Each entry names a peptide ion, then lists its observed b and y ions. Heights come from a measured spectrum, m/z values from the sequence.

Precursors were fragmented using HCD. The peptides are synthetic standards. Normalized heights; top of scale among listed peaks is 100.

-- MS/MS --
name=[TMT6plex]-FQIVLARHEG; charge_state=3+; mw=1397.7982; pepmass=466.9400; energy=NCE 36
m/z, abundance, assignment
341.685, 5, y_6++
342.141, 8, y_3+
391.219, 2, y_7++
498.242, 5, y_4+
505.297, 100, b_2+
529.340, 8, b_7++
569.279, 35, y_5+
597.869, 3, b_8++
618.381, 58, b_3+
682.363, 58, y_6+
717.450, 14, b_4+
781.432, 25, y_7+
830.534, 1, b_5+
901.571, 1, b_6+

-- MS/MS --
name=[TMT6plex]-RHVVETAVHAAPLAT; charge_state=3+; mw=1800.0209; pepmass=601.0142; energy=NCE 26
m/z, abundance, assignment
120.066, 6, y_1+
191.103, 5, y_2+
401.239, 47, y_4+
425.758, 2, b_5++
472.277, 5, y_5+
511.801, 6, b_7++
561.335, 61, b_8++
629.865, 27, b_9++
665.383, 41, b_10++
700.902, 100, b_11++
805.970, 5, b_13++
841.489, 4, b_14++
1022.594, 2, b_7+
1121.663, 5, b_8+

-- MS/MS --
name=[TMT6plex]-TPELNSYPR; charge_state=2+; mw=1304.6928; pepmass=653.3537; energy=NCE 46
m/z, abundance, assignment
175.119, 55, y_1+
272.172, 63, y_2+
331.218, 93, b_1+
375.201, 1, y_6++
435.235, 18, y_3+
522.267, 17, y_4+
557.313, 100, b_3+
636.310, 14, y_5+
670.397, 43, b_4+
749.394, 34, y_6+
784.440, 39, b_5+
871.472, 12, b_6+
878.437, 11, y_7+
975.489, 33, y_8+

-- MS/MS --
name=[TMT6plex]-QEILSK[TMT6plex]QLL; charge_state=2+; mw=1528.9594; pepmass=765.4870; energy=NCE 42
m/z, abundance, assignment
132.102, 1, y_1+
358.229, 49, b_1+
487.271, 100, b_2+
579.368, 21, b_6++
600.355, 59, b_3+
643.398, 25, b_7++
699.940, 5, b_8++
713.440, 35, b_4+
730.502, 13, y_4+
800.472, 19, b_5+
817.534, 28, y_5+
930.619, 16, y_6+
1043.703, 6, y_7+
1172.745, 5, y_8+

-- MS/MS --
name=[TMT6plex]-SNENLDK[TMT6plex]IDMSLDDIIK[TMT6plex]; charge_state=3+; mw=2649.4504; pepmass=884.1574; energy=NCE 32
m/z, abundance, assignment
317.202, 6, b_1+
376.276, 34, y_1+
431.245, 3, b_2+
489.360, 18, y_2+
560.288, 8, b_3+
602.444, 33, y_3+
630.353, 15, b_7++
674.331, 4, b_4+
686.895, 17, b_8++
696.386, 1, y_10++
717.471, 27, y_4+
744.409, 100, b_9++
787.415, 4, b_5+
809.929, 15, b_10++
832.498, 16, y_5+
853.445, 16, b_11++
875.015, 48, y_11++
902.442, 36, b_6+
909.987, 10, b_12++
932.529, 5, y_12++
945.582, 7, y_6+
967.501, 28, b_13++
1025.014, 42, b_14++
1032.614, 10, y_7+
1046.092, 5, y_14++
1081.556, 16, b_15++
1110.614, 2, y_15++
1138.098, 11, b_16++
1163.654, 28, y_8+
1167.635, 4, y_16++
1259.700, 1, b_7+
1278.681, 8, y_9+
1391.765, 3, y_10+
1487.811, 1, b_9+

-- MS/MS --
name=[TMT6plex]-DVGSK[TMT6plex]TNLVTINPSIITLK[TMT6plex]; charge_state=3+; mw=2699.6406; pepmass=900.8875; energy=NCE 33
m/z, abundance, assignment
345.197, 8, b_1+
376.276, 30, y_1+
444.266, 3, b_2+
473.292, 2, b_5++
489.360, 17, y_2+
500.834, 7, y_7++
523.816, 3, b_6++
557.855, 2, y_8++
580.837, 17, b_7++
590.407, 34, y_3+
637.379, 44, b_8++
664.921, 1, y_10++
686.914, 64, b_9++
703.492, 31, y_4+
737.438, 84, b_10++
793.980, 39, b_11++
816.576, 9, y_5+
851.001, 100, b_12++
899.527, 4, b_13++
903.608, 9, y_6+
943.043, 11, b_14++
945.577, 1, b_5+
999.585, 4, b_15++
1000.660, 51, y_7+
1056.127, 4, b_16++
1106.651, 2, b_17++
1114.703, 22, y_8+
1129.198, 1, y_17++
1160.668, 1, b_7+
1178.733, 1, y_18++
1227.787, 5, y_9+
1273.752, 7, b_8+
1328.835, 7, y_10+
1372.820, 2, b_9+
1427.903, 2, y_11+
1473.868, 3, b_10+
1586.952, 1, b_11+
1700.995, 2, b_12+

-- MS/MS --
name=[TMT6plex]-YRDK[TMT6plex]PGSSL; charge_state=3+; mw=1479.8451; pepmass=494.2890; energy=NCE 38
m/z, abundance, assignment
132.102, 42, y_1+
219.134, 46, y_2+
275.171, 15, b_2++
306.166, 2, y_3+
332.684, 100, b_3++
393.234, 12, b_1+
460.240, 52, y_5+
511.313, 25, b_4++
544.817, 8, y_8++
588.351, 8, b_6++
631.867, 8, b_7++
664.362, 92, b_3+
675.383, 6, b_8++
817.498, 23, y_6+

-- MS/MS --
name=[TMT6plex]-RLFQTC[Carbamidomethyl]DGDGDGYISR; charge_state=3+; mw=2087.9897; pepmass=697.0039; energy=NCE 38
m/z, abundance, assignment
175.119, 49, y_1+
193.639, 17, b_1++
250.181, 4, b_2++
262.151, 20, y_2+
323.716, 11, b_3++
375.235, 15, y_3+
386.271, 9, b_1+
387.745, 21, b_4++
438.269, 9, b_5++
499.355, 2, b_2+
518.284, 13, b_6++
538.298, 6, y_4+
575.797, 85, b_7++
595.320, 100, y_5+
604.308, 9, b_8++
646.424, 11, b_3+
661.822, 49, b_9++
690.332, 6, b_10++
710.347, 7, y_6+
747.846, 38, b_11++
767.368, 48, y_7+
774.482, 6, b_4+
776.357, 29, b_12++
857.888, 8, b_13++
875.530, 2, b_5+
882.395, 7, y_8+
914.430, 2, b_14++
939.417, 32, y_9+
957.946, 3, b_15++
1054.444, 12, y_10+
1150.588, 2, b_7+
1214.474, 5, y_11+
1315.522, 3, y_12+